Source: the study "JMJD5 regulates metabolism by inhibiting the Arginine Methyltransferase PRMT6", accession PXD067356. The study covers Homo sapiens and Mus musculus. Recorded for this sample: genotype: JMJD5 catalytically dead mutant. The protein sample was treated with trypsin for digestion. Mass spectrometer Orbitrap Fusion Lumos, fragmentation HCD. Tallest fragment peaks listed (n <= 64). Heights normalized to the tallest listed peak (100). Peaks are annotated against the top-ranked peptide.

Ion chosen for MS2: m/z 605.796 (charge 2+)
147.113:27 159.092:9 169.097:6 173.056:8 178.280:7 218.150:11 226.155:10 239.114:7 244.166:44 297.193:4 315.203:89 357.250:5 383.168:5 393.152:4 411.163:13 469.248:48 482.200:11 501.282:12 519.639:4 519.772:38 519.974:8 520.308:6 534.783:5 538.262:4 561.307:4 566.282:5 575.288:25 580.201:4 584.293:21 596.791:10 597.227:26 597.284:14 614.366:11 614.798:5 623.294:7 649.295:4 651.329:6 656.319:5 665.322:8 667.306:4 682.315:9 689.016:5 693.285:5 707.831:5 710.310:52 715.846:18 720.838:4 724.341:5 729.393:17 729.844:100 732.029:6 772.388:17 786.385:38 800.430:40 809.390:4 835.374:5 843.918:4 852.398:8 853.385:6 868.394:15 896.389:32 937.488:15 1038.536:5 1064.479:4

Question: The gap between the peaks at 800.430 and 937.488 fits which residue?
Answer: Taking the difference yields 137.058, in agreement with histidine (H), residue mass 137.059.

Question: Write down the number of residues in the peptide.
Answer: A total of 10 residues.

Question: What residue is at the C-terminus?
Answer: Lysine, symbol K.

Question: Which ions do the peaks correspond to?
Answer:
mz,ion
147.113,y(1)+
218.150,y(2)+
315.203,y(3)+
501.282,y(4)+
614.366,y(5)+
729.393,y(6)+
800.430,y(7)+
937.488,y(8)+
469.248,y(8)++
1038.536,y(9)+
519.772,y(9)++
173.056,b(1)+
411.163,b(3)+
482.200,b(4)+
597.227,b(5)+
710.310,b(6)+
896.389,b(7)+
1064.479,b(9)+
297.193,y(3)-H2O+
393.152,b(3)-H2O+
383.168,a(3)+
682.315,a(6)+
868.394,a(7)+
596.791,precursor-H2O++
597.284,precursor-NH3++
169.097,PA internal
239.114,TH internal
159.092,immonium W

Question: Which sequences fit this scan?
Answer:
  (+43.01)-ETHADLWPAK (85%)